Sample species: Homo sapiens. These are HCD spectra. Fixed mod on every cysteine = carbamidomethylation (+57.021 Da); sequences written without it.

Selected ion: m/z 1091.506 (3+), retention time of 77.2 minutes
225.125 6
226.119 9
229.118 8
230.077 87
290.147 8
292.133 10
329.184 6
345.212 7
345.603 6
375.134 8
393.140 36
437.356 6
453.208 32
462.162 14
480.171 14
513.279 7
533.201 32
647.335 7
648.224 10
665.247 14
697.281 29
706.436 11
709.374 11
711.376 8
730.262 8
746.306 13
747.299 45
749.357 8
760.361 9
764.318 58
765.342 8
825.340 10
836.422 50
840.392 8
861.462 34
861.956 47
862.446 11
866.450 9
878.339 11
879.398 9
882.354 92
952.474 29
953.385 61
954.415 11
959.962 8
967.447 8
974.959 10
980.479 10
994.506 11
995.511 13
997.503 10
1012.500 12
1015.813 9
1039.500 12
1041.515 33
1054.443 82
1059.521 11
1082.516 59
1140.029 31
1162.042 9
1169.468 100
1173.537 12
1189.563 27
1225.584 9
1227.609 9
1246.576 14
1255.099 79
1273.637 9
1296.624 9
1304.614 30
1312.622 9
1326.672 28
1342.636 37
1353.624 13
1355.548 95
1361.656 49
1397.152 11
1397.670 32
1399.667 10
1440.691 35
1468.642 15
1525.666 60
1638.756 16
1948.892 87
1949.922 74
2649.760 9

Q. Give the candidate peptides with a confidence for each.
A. DNYSANVMVDSKPVNLGLWDTAGQEDYDR
Est. probability: 90%

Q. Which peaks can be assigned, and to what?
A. 230.077 -> b2 | 290.147 -> y2 | 375.134 -> b3-H2O | 393.140 -> b3 | 453.208 -> y3 | 462.162 -> b4-H2O | 480.171 -> b4 | 533.201 -> b5-H2O | 648.224 -> b6-NH3 | 665.247 -> b6 | 697.281 -> y5 | 746.306 -> b7-H2O | 747.299 -> b7-NH3 | 764.318 -> b7 | 825.340 -> y6 | 878.339 -> b8-NH3 | 882.354 -> y7 | 953.385 -> y8 | 974.959 -> y17 2+ | 1054.443 -> y9 | 1082.516 -> y19 2+ | 1140.029 -> y20 2+ | 1169.468 -> y10 | 1189.563 -> y21 2+ | 1246.576 -> y22-NH3 2+ | 1255.099 -> y22 2+ | 1304.614 -> y23 2+ | 1355.548 -> y11 | 1361.656 -> y24 2+ | 1397.152 -> y25 2+ | 1440.691 -> y26 2+ | 1468.642 -> y12 | 1525.666 -> y13 | 1638.756 -> y14 | 1948.892 -> y17

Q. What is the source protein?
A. Ras-related C3 botulinum toxin substrate 2 (RAC2, P15153), residues 38 to 66.

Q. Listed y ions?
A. y2, y3, y5, y6, y7, y8, y9, y10, y11, y12, y13, y14, y17, y19, y20, y21, y22, y23, y24, y25 and y26.

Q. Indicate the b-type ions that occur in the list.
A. b2, b3, b4, b6 and b7.